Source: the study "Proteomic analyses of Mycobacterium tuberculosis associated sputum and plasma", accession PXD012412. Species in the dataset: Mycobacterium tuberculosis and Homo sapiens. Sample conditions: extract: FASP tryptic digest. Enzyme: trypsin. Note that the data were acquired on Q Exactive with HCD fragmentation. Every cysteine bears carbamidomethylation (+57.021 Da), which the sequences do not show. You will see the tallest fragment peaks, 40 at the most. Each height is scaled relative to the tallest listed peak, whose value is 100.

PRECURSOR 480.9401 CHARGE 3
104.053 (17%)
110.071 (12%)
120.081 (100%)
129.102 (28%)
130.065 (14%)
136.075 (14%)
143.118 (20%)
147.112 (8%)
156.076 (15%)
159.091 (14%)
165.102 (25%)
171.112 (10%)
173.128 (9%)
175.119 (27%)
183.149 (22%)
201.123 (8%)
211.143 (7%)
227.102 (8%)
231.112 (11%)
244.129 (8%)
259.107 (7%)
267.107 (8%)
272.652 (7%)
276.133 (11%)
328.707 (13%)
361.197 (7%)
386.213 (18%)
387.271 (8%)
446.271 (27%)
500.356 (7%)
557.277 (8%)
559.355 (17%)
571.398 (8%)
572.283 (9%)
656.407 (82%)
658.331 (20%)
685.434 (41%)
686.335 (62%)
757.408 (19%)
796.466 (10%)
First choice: RTAGWNVPIGTLR
ID confidence: almost certain
Modified residues: none; Theoretical neutral mass: 1439.7997 Da; Explained intensity: 38%; Bonds covered: 7 of 12; Species: Homo sapiens; Order not fixed by the main ion series: R1-A3, W5-N6, G10-L12
What each peak is: Imm-W (159.091), b3 2+ (165.102), y1 (175.119), y6 2+ (328.707), b4 (386.213), y4 (446.271), y5 (559.355), y6 (656.407), b6 (686.335)